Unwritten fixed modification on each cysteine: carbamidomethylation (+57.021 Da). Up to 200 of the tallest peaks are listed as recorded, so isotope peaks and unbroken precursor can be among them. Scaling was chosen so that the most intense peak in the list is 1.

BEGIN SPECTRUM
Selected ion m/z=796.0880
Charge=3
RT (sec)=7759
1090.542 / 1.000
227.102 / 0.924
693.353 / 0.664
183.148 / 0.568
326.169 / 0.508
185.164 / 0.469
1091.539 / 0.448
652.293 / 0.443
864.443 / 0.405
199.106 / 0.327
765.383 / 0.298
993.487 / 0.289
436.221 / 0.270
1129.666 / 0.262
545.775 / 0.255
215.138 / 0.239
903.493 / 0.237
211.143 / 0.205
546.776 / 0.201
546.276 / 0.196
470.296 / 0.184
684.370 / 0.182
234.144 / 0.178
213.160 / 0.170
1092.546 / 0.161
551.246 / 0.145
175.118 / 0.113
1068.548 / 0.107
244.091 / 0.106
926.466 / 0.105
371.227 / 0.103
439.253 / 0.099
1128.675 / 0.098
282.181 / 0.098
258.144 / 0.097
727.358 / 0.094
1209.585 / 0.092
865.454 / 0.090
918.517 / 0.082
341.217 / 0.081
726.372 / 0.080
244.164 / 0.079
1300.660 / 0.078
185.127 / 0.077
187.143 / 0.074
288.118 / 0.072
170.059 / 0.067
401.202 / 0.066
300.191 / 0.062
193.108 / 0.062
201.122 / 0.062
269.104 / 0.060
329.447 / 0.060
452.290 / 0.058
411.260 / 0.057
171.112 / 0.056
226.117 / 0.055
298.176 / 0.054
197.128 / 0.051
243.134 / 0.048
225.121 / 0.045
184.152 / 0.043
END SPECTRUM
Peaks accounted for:
y10	1090.542
int. EP	227.102
int. PI-CO	183.148
int. PEV	326.169
a2	185.164
y10 isotope	1091.539
y6	652.293
y8	864.443
int. EP-CO	199.106
y7	765.383
y9	993.487
y4	436.221
y10++	545.775
int. IT	215.138
int. PI	211.143
y10++ 2nd isotope	546.776
y10++ isotope	546.276
b5	470.296
y2	234.144
b2	213.160
y10 2nd isotope	1092.546
y5	551.246
b11-H2O	1068.548
int. ISLG	371.227
int. IPEV	439.253
b3-H2O	282.181
int. SLG	258.144
y8 isotope	865.454
int. LGIG	341.217
int. IT-CO	187.143
int. TDA	288.118
int. ITDA	401.202
b3	300.191
int. IS	201.122
b5-H2O	452.290
int. LG	171.112
int. IT-H2O	197.128
int. PI-CO isotope	184.152
Best match: VISLGIGDTTEPIPEVITDAMSK
Assignment confidence: 0.99
Chemical formula: C104H176N24O37S | Precursor error: +3.0 ppm | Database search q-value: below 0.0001 | Stretches of unproven order: V1-I2, L4-G5, I6-I13, A20-M21, S22-K23

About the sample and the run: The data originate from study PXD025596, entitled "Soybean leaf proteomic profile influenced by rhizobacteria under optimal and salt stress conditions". In terms of species, the sample is from Glycine max. Soybean seeds were inoculated with the rhizobacteria Rhizobium sp. SL42, Hydrogenophaga sp. SL48, or both, with or without Bradyrhizobium japonicum, and grown under optimal or 150 mM NaCl conditions. Leaf proteomes were compared between inoculated and control plants to study growth promotion and salt stress responses. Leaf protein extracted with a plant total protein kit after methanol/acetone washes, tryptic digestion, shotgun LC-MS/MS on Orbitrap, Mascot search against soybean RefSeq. Cleaved with trypsin. The instrument in this experiment was Q Exactive HF.